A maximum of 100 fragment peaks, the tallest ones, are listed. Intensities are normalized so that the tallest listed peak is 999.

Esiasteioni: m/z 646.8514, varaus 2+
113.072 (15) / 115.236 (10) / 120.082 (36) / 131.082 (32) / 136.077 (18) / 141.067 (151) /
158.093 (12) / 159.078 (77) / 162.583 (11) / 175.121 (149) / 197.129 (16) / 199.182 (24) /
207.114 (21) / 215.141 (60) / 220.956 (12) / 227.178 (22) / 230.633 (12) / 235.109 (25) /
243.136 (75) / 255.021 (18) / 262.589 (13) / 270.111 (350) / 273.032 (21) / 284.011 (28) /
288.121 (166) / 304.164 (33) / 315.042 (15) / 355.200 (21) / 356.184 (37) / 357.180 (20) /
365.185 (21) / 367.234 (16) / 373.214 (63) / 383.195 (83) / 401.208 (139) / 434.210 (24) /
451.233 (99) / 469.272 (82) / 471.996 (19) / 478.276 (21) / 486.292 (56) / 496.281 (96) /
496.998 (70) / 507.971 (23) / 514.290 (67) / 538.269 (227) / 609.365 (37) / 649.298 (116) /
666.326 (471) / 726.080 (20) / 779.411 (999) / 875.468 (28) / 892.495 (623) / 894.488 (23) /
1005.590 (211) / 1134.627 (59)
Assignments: 175.121 [y1 +R] | 304.164 [y2 +E] | 451.233 [y3 +F] | 538.269 [y4 +S] | 666.326 [y5 +Q] | 779.411 [y6 +L] | 892.495 [y7 +L] | 1005.590 [y8 +L] | 1134.627 [y9 +E] | 159.078 [b2 +GT] | 288.121 [b3 +E] | 401.208 [b4 +L] | 514.290 [b5 +L] | 158.093 [y1-NH3] | 434.210 [y3-NH3] | 649.298 [y5-NH3] | 875.468 [y7-NH3] | 141.067 [b2-H2O] | 270.111 [b3-H2O] | 383.195 [b4-H2O] | 496.281 [b5-H2O] | 609.365 [b6-H2O] | 131.082 [a2] | 373.214 [a4] | 199.182 [internal LL-CO] | 207.114 [internal SF-CO] | 215.141 [internal EL-CO] | 227.178 [internal LL] | 235.109 [internal SF] | 243.136 [internal EL] | 120.082 [Imm-F]
Leading candidate: GTELLLQSFER [confident]
Modifications: none | Matched intensity: 88% | Taxon: Homo sapiens

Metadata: The sample was prepared from Homo sapiens. The experiment used HCD for fragmentation.